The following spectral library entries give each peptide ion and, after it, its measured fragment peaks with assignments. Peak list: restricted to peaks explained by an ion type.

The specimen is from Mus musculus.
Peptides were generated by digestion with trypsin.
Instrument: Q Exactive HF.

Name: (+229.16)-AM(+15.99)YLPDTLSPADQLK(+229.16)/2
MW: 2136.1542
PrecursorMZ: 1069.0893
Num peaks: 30
136.076 6 imm. Y
230.171 100 cleaved tag
273.213 18 a1
284.125 6 internal-PAD
301.208 32 b1
314.135 7 internal-PDT
376.276 43 y1
384.245 33 b2-CH4SO
412.184 5 internal-PADQ
448.244 19 b2
489.360 15 y2
547.309 59 b3-CH4SO
583.312 17 a3
599.409 4 y3-H2O
600.393 30 y3-NH3
611.307 19 b3
617.420 33 y3
660.393 38 b4-CH4SO
696.396 7 a4
724.392 11 b4
732.446 9 y4
872.474 12 b6-CH4SO
900.538 30 y6
973.522 5 b7-CH4SO
987.571 13 y7
1100.659 4 y8
1173.642 3 b9-CH4SO
1201.701 6 y9
1413.782 10 y11
1414.784 11 y11 iso1
Chance of being right: 99%

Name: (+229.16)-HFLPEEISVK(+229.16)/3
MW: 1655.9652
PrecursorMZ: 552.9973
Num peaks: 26
102.056 8 imm. E
120.081 28 imm. F
199.108 30 internal-PE-CO
227.103 45 internal-PE
230.170 66 cleaved tag
257.653 5 b2++
259.093 5 internal-EE
314.195 5 b3++
338.135 3 internal-PEE-H2O
339.234 16 a1
356.145 31 internal-PEE
367.229 89 b1
376.276 87 y1
475.345 33 y2
486.303 23 a2
514.298 100 b2
562.377 81 y3
599.388 13 a3
627.382 84 b3
675.462 15 y4
804.506 7 y5
825.483 4 a5
853.479 9 b5
933.544 4 y6
954.524 5 a6
982.521 8 b6
Chance of being right: 99%

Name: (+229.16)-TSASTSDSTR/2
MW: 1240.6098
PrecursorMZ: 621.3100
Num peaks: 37
112.088 10 imm. R-NH3
158.093 22 y1-NH3
161.093 6 internal-ST-CO
171.077 7 internal-ST-H2O
175.119 64 y1
189.087 10 internal-ST
203.067 5 internal-SD
230.171 51 cleaved tag
259.140 11 y2-NH3
276.167 10 y2
303.223 13 a1
331.218 19 b1
345.190 5 y3-H2O
346.173 6 y3-NH3
363.199 100 y3
390.256 5 a2
418.250 20 b2
461.201 5 y4-NH3
461.292 8 a3
478.227 5 y4
489.287 21 b3
548.326 5 a4
558.310 6 b4-H2O
565.260 6 y5
576.320 20 b4
612.307 9 precursor-H2O++
649.374 6 a5
659.356 8 b5-H2O
677.367 13 b5
753.337 9 y7
764.403 9 b6
824.379 9 y8
879.427 45 b7
911.409 15 y9
938.463 4 a8
948.451 6 b8-H2O
966.459 5 b8
Chance of being right: 90%

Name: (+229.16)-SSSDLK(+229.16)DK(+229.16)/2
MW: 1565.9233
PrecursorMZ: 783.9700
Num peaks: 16
230.170 100 cleaved tag
289.207 6 a1
317.202 8 b1
376.276 56 y1
404.235 5 b2
481.327 9 y4++
491.304 9 y2
586.377 3 internal-DLK(+229.16)
596.336 11 b7++
606.294 35 b4
719.378 5 b5
774.964 5 precursor-H2O++
848.563 5 y3
961.645 14 y4
1191.663 17 b7
1250.727 5 y7
Chance of being right: 99%

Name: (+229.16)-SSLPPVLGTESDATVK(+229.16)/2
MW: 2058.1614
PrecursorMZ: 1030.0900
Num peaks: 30
169.134 7 internal-PV-CO
197.129 8 internal-PV
230.171 96 cleaved tag
289.208 6 a1
294.182 15 internal-PPV
317.203 20 b1
376.240 22 a2
376.276 75 y1
386.224 15 b2-H2O
404.235 100 b2
407.266 12 internal-LPPV
475.346 17 y2
489.324 61 a3
499.308 11 b3-H2O
517.320 76 b3
576.394 15 y3
614.372 8 b4
647.431 36 y4
762.457 6 y5
771.935 13 y13++
782.500 8 a6
810.496 11 b6
849.489 12 y6
923.576 5 b7
978.535 7 y7
1079.580 5 y8
1136.604 20 y9
1249.687 15 y10
1445.808 10 y12
1542.863 16 y13
Chance of being right: 99%